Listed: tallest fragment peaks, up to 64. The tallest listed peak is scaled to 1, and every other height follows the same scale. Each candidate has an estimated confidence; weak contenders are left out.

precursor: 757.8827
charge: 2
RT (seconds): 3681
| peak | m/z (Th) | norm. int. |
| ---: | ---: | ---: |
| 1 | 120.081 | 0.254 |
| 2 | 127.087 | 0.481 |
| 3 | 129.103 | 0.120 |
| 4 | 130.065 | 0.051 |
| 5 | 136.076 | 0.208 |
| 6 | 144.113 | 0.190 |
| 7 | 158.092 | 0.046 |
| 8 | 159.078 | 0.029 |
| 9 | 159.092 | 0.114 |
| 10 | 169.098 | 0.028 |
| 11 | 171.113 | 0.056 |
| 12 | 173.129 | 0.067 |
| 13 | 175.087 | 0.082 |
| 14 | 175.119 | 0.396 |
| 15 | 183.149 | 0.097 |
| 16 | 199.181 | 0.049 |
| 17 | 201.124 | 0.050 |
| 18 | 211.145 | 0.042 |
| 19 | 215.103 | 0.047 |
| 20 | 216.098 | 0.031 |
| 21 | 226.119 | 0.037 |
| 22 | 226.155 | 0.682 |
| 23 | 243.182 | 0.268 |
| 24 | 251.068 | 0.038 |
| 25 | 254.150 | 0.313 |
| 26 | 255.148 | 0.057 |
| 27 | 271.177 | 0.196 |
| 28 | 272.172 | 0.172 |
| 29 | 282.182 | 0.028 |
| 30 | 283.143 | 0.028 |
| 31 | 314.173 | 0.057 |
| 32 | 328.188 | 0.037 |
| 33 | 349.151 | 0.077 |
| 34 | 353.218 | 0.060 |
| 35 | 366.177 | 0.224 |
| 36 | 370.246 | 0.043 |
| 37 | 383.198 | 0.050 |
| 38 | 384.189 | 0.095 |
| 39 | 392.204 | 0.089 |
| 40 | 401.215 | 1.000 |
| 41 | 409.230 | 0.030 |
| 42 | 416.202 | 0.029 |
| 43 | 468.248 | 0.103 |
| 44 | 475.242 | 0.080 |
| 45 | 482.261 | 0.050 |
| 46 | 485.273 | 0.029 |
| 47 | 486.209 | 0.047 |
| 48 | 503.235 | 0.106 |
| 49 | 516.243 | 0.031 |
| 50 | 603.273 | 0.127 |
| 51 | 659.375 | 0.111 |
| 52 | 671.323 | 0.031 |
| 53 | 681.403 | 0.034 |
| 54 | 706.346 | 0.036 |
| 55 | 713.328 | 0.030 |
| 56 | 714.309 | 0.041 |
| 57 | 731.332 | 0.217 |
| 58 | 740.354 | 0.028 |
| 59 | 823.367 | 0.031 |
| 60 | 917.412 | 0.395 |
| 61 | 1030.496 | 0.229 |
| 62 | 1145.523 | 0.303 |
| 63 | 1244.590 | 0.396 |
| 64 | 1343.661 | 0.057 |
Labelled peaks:
y1+ 175.119
y3+ 401.215
y4+ 516.243
y5+ 603.273
y6+ 731.332
y7+ 917.412
y8+ 1030.496
y9+ 1145.523
y10+ 1244.590
y11+ 1343.661
b2+ 271.177
b3+ 370.246
b4+ 485.273
y1-NH3+ 158.092
y3-NH3+ 384.189
y6-H2O+ 713.328
y6-NH3+ 714.309
b2-NH3+ 254.150
b3-NH3+ 353.218
b4-NH3+ 468.248
a1+ 144.113
a2+ 243.182
internal-VD 215.103
internal-QS 216.098
internal-VVD 314.173
internal-VDL 328.188
immonium W 159.092
Peptide call: K(carb)VVDLWQSDPER
Conf.: 80%
Runners-up: (carb)-KVVDLWQSDPER (confidence 5%)
Localization is not certain.
Taxon: Salpingoeca rosetta; Observed mass: 1513.751 Da

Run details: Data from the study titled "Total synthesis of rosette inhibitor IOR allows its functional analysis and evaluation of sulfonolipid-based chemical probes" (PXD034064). The digesting enzyme was trypsin.